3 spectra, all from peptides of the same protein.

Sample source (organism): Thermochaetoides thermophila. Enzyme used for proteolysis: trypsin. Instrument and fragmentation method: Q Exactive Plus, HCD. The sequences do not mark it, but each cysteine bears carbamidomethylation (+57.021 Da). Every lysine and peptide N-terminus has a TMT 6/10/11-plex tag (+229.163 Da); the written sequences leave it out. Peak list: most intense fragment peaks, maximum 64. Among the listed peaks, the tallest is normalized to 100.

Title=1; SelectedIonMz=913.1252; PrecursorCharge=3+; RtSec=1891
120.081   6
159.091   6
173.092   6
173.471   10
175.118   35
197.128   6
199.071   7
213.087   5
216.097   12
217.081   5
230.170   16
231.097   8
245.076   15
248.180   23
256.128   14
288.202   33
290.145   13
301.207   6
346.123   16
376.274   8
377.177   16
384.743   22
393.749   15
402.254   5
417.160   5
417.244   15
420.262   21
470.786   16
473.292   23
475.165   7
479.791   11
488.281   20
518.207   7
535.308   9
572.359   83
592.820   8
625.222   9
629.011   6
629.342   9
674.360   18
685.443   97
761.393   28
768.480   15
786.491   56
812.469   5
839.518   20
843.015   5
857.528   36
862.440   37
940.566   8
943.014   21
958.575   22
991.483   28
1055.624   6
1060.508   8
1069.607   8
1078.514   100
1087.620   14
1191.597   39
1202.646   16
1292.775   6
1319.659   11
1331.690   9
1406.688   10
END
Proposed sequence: ATAVITATEDESQLSETSWAELR (very strong, 99%)
Peak annotations:
159.091 → immonium W
173.092 → internal TA
175.118 → y1
199.071 → internal ES-H2O
213.087 → internal TE-H2O
216.097 → internal SQ
217.081 → internal ES
230.170 → intact tag
231.097 → internal TE
245.076 → internal ED
288.202 → y2
301.207 → b1
346.123 → internal TED
402.254 → b2
417.160 → internal ATED
417.244 → y3
473.292 → b3
475.165 → internal TEDE
488.281 → y4
572.359 → b4
674.360 → y5
685.443 → b5
761.393 → y6
768.480 → b6-H2O
786.491 → b6
839.518 → b7-H2O
857.528 → b7
862.440 → y7
940.566 → b8-H2O
958.575 → b8
991.483 → y8
1060.508 → y9-H2O
1069.607 → b9-H2O
1078.514 → y9
1087.620 → b9
1191.597 → y10
1202.646 → b10
1319.659 → y11
1331.690 → b11
1406.688 → y12

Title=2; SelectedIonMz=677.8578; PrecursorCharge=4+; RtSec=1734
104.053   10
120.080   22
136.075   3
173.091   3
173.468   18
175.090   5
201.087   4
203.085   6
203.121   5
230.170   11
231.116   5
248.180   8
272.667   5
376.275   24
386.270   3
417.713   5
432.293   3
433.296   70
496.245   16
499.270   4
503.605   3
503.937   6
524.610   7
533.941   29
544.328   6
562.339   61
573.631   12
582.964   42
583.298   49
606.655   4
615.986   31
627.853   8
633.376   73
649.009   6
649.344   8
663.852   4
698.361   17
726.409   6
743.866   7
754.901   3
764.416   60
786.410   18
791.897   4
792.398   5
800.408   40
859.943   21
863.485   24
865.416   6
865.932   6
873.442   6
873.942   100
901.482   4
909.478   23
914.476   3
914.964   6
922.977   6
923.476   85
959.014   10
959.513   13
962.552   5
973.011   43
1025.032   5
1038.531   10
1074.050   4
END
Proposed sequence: RPQDRDETVCLFVVMAEGK (very strong, 99%)
Peak annotations:
104.053 → immonium M
120.080 → immonium F
173.091 → internal AE-CO
175.090 → internal MA-CO
201.087 → internal AE
203.085 → internal MA
203.121 → internal VM-CO
230.170 → intact tag
231.116 → internal VM
272.667 → y3-H2O++
376.275 → y1
386.270 → b1
433.296 → y2
496.245 → b10+++
499.270 → b6++
533.941 → b11+++
544.328 → y3-H2O
562.339 → y3
582.964 → b12+++
583.298 → b12+++ 13C
615.986 → b13+++
633.376 → y4
649.009 → b14+++
649.344 → b14+++ 13C
663.852 → b9++
726.409 → b4
743.866 → b10++
764.416 → y5
791.897 → b11-NH3++
792.398 → b11-NH3++ 13C
800.408 → b11++
863.485 → y6
873.942 → b12++
914.476 → b13-H2O++
914.964 → b13-NH3++
923.476 → b13++
962.552 → y7
973.011 → b14++
1038.531 → b15++
1074.050 → b16++

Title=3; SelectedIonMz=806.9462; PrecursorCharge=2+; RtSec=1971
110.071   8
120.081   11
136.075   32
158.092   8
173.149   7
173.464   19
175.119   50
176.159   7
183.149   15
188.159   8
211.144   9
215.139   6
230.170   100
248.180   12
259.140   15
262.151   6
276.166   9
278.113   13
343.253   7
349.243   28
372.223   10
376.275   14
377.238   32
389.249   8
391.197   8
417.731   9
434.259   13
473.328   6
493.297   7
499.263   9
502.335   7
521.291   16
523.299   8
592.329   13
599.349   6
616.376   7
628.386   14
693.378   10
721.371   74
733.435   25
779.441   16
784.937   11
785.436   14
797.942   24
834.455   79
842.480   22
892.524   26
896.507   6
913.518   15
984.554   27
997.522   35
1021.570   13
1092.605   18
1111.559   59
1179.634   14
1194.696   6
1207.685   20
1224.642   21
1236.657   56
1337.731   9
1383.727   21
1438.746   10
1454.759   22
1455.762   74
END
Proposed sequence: FGSAEIYNILTR (very strong, 99%)
Peak annotations:
120.081 → immonium F
136.075 → immonium Y
158.092 → y1-NH3
175.119 → y1
215.139 → internal LT
230.170 → intact tag
259.140 → y2-NH3
276.166 → y2
278.113 → internal YN
349.243 → a1
372.223 → y3-NH3
377.238 → b1
389.249 → y3
391.197 → internal IYN
434.259 → b2
493.297 → a3
502.335 → y4
521.291 → b3
592.329 → b4
599.349 → y5-NH3
616.376 → y5
693.378 → a5
721.371 → b5
779.441 → y6
797.942 → p-H2O++
834.455 → b6
892.524 → y7
997.522 → b7
1021.570 → y8
1092.605 → y9
1111.559 → b8
1179.634 → y10
1224.642 → b9
1236.657 → y11
1337.731 → b10

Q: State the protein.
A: Acetoacetate-CoA ligase-like protein (CTHT_0026510, G0S6K2, Chaetomium thermophilum).

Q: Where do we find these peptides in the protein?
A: ATAVITATEDESQLSETSWAELR (105-127), FGSAEIYNILTR (559-570), RPQDRDETVCLFVVMAEGK (586-604).

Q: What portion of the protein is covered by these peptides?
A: Of 688 residues, they cover 54 (8%).